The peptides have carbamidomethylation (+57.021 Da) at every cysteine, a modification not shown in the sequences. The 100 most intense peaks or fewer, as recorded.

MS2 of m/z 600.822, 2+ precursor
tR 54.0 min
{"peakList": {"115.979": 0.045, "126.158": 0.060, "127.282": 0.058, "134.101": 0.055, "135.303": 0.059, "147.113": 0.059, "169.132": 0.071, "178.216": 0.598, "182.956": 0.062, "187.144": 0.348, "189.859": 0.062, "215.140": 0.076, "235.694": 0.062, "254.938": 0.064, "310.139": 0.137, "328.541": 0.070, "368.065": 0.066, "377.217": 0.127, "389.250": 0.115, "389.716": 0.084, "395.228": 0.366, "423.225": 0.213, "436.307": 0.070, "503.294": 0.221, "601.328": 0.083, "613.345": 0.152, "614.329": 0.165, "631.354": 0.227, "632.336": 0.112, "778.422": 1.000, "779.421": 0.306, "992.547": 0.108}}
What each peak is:
147.113,y1+ +K
389.250,y2+ +K[GG]
503.294,y3+ +N
631.354,y4+ +Q
778.422,y5+ +F
389.716,y5++
992.547,y7+ +TI
310.139,b3+ +[Gln->pyro-Glu]-QPT
423.225,b4+ +I
613.345,y4-H2O+
614.329,y4-NH3+
395.228,a4+
187.144,int TI-CO
215.140,int TI
779.421,y5+ 13C
Putative peptide: [Gln->pyro-Glu]-QPTIFQNK[GG]K
Est. probability: 95%
Could also be: nothing close
Theoretical neutral mass: 1199.6299 Da
Share of listed intensity explained: 67%
Bond coverage: 7 of 8
Organism: Homo sapiens

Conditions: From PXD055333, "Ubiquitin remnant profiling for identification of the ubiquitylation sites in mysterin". The sample was obtained from Homo sapiens. The study maps ubiquitylation sites in the ubiquitin ligase mysterin by ubiquitin remnant (K-ε-GG) profiling. HEK293T cells transiently expressed FLAG-tagged wild-type mysterin or its RING finger, RZ finger, ATPase, or combined mutants, or an empty mock control, each in duplicate. Sample conditions: strain: HEK293T; material: cells; extract: K-ε-GG ubiquitin remnant peptide enrichment. Proteolysis was carried out with trypsin. The instrument was Orbitrap Fusion Lumos, and the fragmentation method was HCD.